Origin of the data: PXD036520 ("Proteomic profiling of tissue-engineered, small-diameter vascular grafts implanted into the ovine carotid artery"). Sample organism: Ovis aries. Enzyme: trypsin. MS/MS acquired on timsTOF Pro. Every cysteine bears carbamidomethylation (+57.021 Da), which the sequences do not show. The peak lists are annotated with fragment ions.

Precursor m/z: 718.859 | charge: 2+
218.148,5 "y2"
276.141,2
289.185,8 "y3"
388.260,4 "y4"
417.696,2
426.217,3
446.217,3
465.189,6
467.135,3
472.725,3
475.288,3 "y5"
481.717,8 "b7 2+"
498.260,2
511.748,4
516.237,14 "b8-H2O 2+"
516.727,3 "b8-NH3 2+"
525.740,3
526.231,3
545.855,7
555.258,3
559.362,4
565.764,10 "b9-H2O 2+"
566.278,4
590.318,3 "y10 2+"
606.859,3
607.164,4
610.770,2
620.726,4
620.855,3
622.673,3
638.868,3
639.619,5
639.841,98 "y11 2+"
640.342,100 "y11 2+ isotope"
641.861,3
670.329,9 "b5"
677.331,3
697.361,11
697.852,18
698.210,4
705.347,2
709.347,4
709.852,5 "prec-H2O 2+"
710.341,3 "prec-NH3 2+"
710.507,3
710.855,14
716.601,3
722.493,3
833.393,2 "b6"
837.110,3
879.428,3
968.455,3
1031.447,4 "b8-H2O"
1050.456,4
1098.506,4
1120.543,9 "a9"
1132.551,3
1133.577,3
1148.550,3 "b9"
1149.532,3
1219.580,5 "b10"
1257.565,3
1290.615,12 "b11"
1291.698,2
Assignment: [Carbamyl]-DVRQQYESVAAK
How sure: moderate, 75%
Next best: none of these (very weak, 25%)